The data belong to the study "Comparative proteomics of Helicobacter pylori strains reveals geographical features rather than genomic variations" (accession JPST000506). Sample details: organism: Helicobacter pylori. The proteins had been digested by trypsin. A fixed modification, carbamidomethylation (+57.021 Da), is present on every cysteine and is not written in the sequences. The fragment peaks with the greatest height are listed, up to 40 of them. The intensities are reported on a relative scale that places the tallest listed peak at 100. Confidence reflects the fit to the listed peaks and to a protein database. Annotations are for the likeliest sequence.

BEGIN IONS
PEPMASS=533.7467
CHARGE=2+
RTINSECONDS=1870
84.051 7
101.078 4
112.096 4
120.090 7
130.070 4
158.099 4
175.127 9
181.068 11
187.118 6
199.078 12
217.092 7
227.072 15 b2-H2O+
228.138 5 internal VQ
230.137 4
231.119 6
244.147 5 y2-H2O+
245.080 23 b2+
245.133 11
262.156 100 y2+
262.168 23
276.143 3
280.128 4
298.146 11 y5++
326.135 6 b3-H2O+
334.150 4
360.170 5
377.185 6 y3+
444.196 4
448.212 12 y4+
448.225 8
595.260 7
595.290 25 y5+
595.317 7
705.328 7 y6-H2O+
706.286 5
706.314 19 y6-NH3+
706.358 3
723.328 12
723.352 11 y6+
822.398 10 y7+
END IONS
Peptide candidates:
* EDVQFADSR - near certain, 99%
PTMs: none; Calculated monoisotopic mass: 1065.4727 Da; Precursor mass error: +5.8 ppm; Matched intensity: 59%; Measured neutral mass: 1065.479 Da; Order not fixed by the main ion series: E1-D2, S8-R9